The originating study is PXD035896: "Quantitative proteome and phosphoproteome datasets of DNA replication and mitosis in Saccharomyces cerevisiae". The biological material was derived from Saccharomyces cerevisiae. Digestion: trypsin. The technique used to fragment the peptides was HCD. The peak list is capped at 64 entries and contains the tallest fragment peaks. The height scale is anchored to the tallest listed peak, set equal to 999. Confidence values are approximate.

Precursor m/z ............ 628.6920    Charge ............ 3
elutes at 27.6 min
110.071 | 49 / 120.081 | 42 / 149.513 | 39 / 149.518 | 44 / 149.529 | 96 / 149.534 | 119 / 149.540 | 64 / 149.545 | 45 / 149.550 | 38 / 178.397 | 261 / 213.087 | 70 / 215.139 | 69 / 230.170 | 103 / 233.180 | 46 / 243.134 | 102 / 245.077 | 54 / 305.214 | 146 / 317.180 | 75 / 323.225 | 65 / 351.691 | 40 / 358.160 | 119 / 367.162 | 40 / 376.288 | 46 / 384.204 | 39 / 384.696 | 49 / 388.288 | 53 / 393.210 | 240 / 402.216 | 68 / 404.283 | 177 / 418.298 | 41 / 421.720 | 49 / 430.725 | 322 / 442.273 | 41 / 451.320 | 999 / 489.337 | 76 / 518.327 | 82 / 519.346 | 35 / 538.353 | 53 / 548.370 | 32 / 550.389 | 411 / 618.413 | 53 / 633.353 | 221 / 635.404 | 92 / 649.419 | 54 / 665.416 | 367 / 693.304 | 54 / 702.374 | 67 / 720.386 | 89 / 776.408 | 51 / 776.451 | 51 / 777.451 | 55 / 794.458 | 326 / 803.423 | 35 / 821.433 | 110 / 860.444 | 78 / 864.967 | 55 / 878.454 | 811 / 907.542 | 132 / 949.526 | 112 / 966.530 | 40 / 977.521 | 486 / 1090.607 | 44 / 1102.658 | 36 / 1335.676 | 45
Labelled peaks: y1 (451.320), y2 (550.389), y3 (665.416), y4 (794.458), y5 (907.542), b1 (404.283), b2 (518.327), b3 (633.353), b4 (720.386), b5 (821.433), b6 (878.454), b7 (977.521), b8 (1090.607), y4-H2O (776.451), b4-H2O (702.374), b5-H2O (803.423), b6-H2O (860.444), a1 (376.288), a7 (949.526), int IE-CO (215.139), int IE (243.134), int ED (245.077), int IED (358.160), cleaved tag (305.214)
Proposed peptides: {"[+304.2071]-VNDSTGVIEDVK[+304.2071]": 0.99}
Formula: C69[13C]14H140N16[15N]4O28
Error: +2.4 ppm
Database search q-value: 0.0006
Source protein: Iron sulfur cluster assembly protein 1, mitochondrial (ISU1, Q03020)
Measured neutral mass: 1883.054 Da